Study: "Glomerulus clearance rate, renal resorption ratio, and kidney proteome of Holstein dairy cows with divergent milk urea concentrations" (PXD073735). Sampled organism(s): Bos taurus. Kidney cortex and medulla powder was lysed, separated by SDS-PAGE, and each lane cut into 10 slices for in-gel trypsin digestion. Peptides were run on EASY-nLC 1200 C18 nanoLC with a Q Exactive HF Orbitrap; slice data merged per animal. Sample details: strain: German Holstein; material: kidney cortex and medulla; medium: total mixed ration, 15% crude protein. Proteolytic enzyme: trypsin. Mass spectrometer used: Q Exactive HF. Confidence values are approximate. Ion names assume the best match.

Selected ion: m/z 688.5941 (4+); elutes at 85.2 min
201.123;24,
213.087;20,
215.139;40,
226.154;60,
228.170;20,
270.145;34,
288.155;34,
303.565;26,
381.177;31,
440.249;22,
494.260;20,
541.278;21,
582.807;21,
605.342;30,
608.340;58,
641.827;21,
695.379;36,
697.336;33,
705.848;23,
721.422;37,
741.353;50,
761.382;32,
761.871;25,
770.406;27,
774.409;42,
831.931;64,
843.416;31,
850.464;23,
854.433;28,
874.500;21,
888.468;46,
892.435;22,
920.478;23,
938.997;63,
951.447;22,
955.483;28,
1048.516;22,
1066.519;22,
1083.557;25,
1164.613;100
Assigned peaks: 541.278 y4, 741.353 y6 +AE, 854.433 y7 +L, 955.483 y8 +T, 641.827 y11++ +AQQ, 705.848 y12++ +Q, 843.416 y14++ +FQ, 951.447 y16++ +ES, 228.170 b2 +KV, 440.249 b4 +PD, 608.340 b6 +PA, 721.422 b7 +L, 850.464 b8 +E, 1066.519 y9-NH3, 697.336 y12-NH3++, 1048.516 b10-H2O, 761.871 b14-H2O++, 213.087 int. PD, 215.139 int. TL, 381.177 int. PDPA, 494.260 int. PDPAL
Proposed peptides:
1) KVPDPALEESFQQAQQTLAEEQHK (prob. 99%)
Explained intensity: 45% | Backbone bonds with an ion: 12 of 23 | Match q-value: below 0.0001 | Source protein: Periplakin (PPL, F1N2K8) | Species: Bos taurus | Observed mass: 2750.347 Da | Residues whose order the peaks leave open: K1-V2, P3-D4, P5-A6, E9-S10, F11-Q12, A14-Q16, A19-E20, E21-K24